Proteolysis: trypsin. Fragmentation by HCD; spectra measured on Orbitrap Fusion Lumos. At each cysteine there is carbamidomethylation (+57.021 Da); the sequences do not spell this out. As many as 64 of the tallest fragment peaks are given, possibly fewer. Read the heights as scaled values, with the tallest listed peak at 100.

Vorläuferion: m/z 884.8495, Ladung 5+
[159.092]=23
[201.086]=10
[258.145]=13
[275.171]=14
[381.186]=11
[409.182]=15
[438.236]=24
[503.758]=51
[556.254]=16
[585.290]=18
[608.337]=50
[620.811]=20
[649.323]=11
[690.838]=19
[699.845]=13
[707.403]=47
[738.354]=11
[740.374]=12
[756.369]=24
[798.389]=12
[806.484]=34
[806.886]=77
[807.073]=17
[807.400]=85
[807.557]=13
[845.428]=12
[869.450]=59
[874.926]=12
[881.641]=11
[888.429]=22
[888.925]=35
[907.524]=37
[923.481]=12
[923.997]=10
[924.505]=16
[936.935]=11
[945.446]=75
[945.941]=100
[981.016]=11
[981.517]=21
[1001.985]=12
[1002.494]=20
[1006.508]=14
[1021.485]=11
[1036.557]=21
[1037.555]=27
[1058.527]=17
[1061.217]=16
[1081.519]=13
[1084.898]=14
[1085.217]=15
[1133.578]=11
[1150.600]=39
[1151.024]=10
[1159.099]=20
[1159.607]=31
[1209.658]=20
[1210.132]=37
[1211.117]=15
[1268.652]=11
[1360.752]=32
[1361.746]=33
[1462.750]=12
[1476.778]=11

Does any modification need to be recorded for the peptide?
No, there is none to report.

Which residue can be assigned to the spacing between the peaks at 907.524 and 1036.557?
With a residue mass of 129.043, glutamate (E) matches the gap of 129.033.

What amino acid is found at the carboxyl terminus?
K, lysine.

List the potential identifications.
AEAHFSLIHYAGTVDYNITGWLDKNKDPLNETVVGLYQK (99%)

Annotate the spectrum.
159.092 imm. W, 201.086 b2+, 258.145 y2-NH3+, 275.171 y2+, 381.186 a4+, 409.182 b4+, 438.236 y3+, 503.758 b9++, 556.254 b5+, 585.290 b10++, 608.337 y5+, 620.811 b11++, 649.323 b12++, 690.838 b13-H2O++, 699.845 b13++, 707.403 y6+, 738.354 b7-H2O+, 740.374 b14-H2O++, 756.369 b7+, 806.484 y7+, 806.886 b15++, 869.450 b8+, 888.429 b16++, 888.925 b16++ iso1, 907.524 y8+, 936.935 b17-NH3++, 945.446 b17++, 945.941 b17++ iso1, 981.016 y17++, 981.517 y17++ iso1, 1001.985 b18++, 1002.494 b18++ iso1, 1006.508 b9+, 1036.557 y9+, 1037.555 y18++, 1133.578 y10-NH3+, 1150.600 y10+, 1159.099 y20++, 1159.607 y20++ iso1, 1209.658 y21++, 1360.752 y12+, 1361.746 y12+ iso1

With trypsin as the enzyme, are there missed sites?
The missed-cleavage count is 2, with no cut after K24 and K26.